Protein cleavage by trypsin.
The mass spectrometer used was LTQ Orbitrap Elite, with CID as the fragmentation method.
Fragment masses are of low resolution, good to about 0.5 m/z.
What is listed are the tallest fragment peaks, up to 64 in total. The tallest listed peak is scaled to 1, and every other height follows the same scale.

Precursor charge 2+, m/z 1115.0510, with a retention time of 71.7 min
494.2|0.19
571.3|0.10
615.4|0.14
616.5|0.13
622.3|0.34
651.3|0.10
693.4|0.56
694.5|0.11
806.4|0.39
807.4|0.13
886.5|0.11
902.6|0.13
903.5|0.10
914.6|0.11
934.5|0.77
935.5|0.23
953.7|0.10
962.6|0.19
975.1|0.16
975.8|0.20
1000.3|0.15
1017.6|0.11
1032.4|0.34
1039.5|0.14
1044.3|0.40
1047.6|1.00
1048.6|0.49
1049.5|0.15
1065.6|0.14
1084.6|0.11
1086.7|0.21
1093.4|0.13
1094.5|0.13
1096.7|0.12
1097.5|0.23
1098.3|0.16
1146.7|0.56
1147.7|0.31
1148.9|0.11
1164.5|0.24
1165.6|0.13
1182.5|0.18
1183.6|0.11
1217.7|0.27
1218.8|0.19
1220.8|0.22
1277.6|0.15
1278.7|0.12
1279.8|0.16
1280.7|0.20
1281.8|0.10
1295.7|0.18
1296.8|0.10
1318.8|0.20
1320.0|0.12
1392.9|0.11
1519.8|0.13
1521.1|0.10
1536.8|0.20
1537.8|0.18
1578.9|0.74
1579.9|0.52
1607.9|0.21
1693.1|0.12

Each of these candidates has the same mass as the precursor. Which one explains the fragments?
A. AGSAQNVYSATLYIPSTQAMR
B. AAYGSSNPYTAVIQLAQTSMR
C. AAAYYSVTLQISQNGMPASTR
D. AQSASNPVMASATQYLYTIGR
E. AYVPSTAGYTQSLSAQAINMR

B
Ion types: b and y; matched: 4 for A, 18 for B, 2 for C, 2 for D and 2 for E.

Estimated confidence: 90%
Fragment assignments:
  494.2 y4
  622.3 y5 +Q
  693.4 y6 +A
  806.4 y7 +L
  934.5 y8 +Q
  1047.6 y9 +I
  1146.7 y10 +V
  1217.7 y11 +A
  1318.8 y12 +T
  1578.9 y14 +PY
  962.6 y18^2
  1044.3 y19^2 +Y
  651.3 b7
  1182.5 b12
  1295.7 b13 +I
  1536.8 b15 +QL
  1607.9 b16 +A
  1065.6 b11-H2O
  1164.5 b12-H2O
  1277.6 b13-H2O
  1519.8 b15-NH3
  694.5 y6 iso1
  807.4 y7 iso1
  935.5 y8 iso1
  1048.6 y9 iso1
  1147.7 y10 iso1
  1183.6 b12 iso1
  1218.8 y11 iso1
  1296.8 b13 iso1
  1320.0 y12 iso1
  1537.8 b15 iso1
  1579.9 y14 iso1